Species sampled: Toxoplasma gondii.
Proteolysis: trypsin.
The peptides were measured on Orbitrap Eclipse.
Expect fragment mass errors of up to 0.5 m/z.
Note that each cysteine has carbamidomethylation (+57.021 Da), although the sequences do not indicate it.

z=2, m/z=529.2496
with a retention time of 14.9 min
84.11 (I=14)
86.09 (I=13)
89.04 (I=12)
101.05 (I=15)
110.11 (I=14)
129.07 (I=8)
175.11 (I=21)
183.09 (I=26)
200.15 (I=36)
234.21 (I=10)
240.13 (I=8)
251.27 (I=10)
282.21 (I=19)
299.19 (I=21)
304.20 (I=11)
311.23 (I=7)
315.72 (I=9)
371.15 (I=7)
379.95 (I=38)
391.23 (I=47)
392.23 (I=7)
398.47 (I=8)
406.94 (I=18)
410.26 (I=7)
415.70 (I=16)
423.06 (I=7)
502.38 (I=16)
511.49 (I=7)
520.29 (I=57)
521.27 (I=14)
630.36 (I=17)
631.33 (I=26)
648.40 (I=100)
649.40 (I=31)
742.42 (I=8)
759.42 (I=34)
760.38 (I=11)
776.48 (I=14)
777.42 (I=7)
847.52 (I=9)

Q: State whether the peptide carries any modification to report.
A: Yes, record cyclisation to pyroglutamate on the N-terminus.

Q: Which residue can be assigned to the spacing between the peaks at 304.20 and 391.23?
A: gap=87.03; residue=serine (S); residue mass=87.03

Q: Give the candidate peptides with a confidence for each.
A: [Gln->pyro-Glu]-QVAQQESER (confidence 99%)

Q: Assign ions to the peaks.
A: a1 (84.11), y1 (175.11), a2 (183.09), b3 (282.21), y2 (304.20), y5-H2O 2+ (315.72), y6-H2O 2+ (379.95), y3 (391.23), b4 (410.26), y5-H2O (630.36), y5-NH3 (631.33), y5 (648.40), y5 isotope (649.40), y6-NH3 (759.42), y6-NH3 isotope (760.38), y6 (776.48), y6 isotope (777.42), y7 (847.52)

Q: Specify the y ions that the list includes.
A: y1, y2, y3, y5, y6 and y7.